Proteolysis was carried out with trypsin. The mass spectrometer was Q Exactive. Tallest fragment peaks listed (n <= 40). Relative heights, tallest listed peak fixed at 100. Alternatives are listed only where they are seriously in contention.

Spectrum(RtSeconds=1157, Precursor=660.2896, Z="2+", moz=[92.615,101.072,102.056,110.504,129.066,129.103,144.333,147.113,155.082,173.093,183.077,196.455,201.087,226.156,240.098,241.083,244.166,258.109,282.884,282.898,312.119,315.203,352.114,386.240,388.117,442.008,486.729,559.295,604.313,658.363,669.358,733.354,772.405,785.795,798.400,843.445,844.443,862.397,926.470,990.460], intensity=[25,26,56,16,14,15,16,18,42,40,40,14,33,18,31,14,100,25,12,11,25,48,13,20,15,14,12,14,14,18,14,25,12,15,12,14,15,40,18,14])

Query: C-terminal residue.
Lysine [K].

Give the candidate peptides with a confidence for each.
1) EAEQEEM(ox)AAAPK (prob. 90%)

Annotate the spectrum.
imm. Q at 101.07; a(1) at 102.06; y(1)-H2O at 129.10; y(1) at 147.11; a(2) at 173.09; b(2)-H2O at 183.08; b(2) at 201.09; y(2)-H2O at 226.16; EQ-H2O internal at 240.10; y(2) at 244.17; EQ internal at 258.11; b(3)-H2O at 312.12; y(3) at 315.20; y(4) at 386.24; y(9)-H2O^2 at 486.73; y(6) at 604.31; y(7)-CH4SO at 669.36; y(7) at 733.35; y(8)-CH4SO at 798.40; y(8) at 862.40; y(9) at 990.46
Another precursor seems to contribute: AEQM(ox)ANVQNAAR (2+, m/z 659.81): y(5) at 559.30; y(6) at 658.36; y(7) at 772.41; y(8) at 843.45